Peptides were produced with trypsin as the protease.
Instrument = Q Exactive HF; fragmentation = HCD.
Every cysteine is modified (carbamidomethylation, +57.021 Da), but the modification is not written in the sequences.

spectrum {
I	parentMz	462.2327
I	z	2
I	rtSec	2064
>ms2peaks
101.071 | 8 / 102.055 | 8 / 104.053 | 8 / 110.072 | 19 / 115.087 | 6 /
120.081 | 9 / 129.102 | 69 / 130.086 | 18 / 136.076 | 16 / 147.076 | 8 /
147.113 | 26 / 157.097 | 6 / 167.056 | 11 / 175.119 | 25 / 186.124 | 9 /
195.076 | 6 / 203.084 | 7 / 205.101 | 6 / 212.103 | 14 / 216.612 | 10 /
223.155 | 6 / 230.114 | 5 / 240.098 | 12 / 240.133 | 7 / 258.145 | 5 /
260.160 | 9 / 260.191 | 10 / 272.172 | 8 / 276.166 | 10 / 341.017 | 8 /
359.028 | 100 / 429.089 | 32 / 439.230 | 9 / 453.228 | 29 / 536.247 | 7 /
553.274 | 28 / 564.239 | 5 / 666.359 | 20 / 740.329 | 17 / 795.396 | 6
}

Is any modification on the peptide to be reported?
Nope.

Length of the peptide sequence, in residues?
7 residues in total.

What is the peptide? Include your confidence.
QEINYTR (0.99)

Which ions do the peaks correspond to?
a1+ (101.07), Imm-E (102.06), Imm-Y (136.08), y1+ (175.12), a2+ (230.11), b2-H2O+ (240.10), y2+ (276.17), y3+ (439.23), prec-H2O++ (453.23), y4-NH3+ (536.25), y4+ (553.27), y5+ (666.36), y6+ (795.40)

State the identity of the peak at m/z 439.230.
The peak at m/z 439.230 comes from y3+, that is, the last 3 residues (YTR), charge 1+.

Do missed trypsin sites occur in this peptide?
It has none.

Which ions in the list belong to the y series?
y1, y2, y3, y4, y5 and y6.